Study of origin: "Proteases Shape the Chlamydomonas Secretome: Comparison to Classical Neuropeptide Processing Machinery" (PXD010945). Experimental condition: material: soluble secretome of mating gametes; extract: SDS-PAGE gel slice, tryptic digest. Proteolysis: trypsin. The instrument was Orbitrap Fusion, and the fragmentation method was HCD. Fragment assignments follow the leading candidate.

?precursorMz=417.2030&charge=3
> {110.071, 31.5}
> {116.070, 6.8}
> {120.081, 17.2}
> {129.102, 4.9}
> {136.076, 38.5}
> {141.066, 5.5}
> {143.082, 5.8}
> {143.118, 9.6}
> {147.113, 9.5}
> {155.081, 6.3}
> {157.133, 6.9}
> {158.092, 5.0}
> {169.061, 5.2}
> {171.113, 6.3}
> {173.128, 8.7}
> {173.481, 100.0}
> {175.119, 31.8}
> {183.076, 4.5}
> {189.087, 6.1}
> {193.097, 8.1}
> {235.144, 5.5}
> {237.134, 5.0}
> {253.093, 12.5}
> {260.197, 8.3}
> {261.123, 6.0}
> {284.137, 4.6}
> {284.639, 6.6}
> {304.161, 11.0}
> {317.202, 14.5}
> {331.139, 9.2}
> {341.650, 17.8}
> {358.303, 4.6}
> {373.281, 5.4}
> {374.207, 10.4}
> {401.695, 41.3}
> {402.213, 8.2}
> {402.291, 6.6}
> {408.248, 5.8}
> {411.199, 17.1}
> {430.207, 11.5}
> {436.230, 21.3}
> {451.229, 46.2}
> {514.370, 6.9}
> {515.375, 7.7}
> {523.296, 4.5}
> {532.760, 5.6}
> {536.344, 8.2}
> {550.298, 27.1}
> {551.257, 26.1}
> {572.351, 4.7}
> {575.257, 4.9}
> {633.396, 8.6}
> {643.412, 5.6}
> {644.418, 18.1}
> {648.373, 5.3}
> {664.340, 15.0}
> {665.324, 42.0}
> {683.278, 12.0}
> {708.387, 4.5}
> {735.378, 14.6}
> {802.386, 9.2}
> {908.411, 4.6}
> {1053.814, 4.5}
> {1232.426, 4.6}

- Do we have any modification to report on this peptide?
  No, nothing to report.

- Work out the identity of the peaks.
  110.071 immonium H, 120.081 immonium F, 136.076 immonium Y, 158.092 a2, 169.061 b2-NH3, 175.119 y1, 237.134 internal VH, 253.093 internal HD, 284.137 b5-H2O²⁺, 304.161 y2, 331.139 b3-H2O, 341.650 b6-H2O²⁺, 401.695 y6²⁺, 411.199 p-H2O³⁺, 430.207 b4-H2O, 451.229 y3, 532.760 y8²⁺, 550.298 y4, 665.324 y5, 683.278 b6-NH3, 802.386 y6

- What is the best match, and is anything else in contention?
  QGYVHDVFER
P(correct): 99%

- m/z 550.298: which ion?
  That's y4 at m/z 550.298, in other words the last 4 residues (VFER), charge 1+.

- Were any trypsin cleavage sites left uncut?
  No missed sites.

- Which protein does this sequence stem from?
  FAD-binding FR-type domain-containing protein (CHLRE_01g000350v5, A0A2K3E4N1), residues 364 to 373.